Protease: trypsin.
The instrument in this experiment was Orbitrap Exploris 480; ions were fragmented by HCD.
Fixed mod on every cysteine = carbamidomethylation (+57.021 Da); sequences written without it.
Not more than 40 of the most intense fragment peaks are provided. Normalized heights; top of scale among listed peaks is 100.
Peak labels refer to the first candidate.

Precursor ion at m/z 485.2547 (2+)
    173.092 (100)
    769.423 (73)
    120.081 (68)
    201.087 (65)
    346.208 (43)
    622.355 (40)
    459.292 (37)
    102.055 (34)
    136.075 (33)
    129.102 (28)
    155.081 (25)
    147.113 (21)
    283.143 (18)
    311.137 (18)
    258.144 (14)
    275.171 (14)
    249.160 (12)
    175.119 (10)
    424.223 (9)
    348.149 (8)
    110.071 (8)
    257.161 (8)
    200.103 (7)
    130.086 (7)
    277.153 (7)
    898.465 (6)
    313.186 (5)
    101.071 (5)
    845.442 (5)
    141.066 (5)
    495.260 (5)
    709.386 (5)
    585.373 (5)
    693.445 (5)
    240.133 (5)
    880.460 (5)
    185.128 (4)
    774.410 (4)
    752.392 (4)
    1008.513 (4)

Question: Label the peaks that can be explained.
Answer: 147.113 y1 +K, 275.171 y2 +Q, 346.208 y3 +A, 459.292 y4 +I, 622.355 y5 +Y, 769.423 y6 +F, 898.465 y7 +E, 201.087 b2 +AE, 129.102 y1-H2O, 130.086 y1-NH3, 257.161 y2-H2O, 258.144 y2-NH3, 752.392 y6-NH3, 880.460 y7-H2O, 173.092 a2, 185.128 int IA, 200.103 int AQ, 249.160 int YI-CO, 277.153 int YI, 283.143 int FY-CO, 311.137 int FY, 313.186 int IAQ, 424.223 int FYI, 495.260 int FYIA, 101.071 immonium Q, 102.055 immonium E, 120.081 immonium F, 136.075 immonium Y

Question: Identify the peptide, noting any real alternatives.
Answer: AEFYIAQK
Assignment confidence: 99%

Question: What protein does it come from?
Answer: Peptidase M16 inactive domain protein (BILFYP9_03459, A0A6N2WHT5, Bacteroides intestinalis), residues 61 to 68 (other genes whose proteins hold it: 7).

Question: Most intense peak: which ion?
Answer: At m/z 173.092 the ion is a2, which denotes the first 2 residues (AE), charge 1+, minus CO.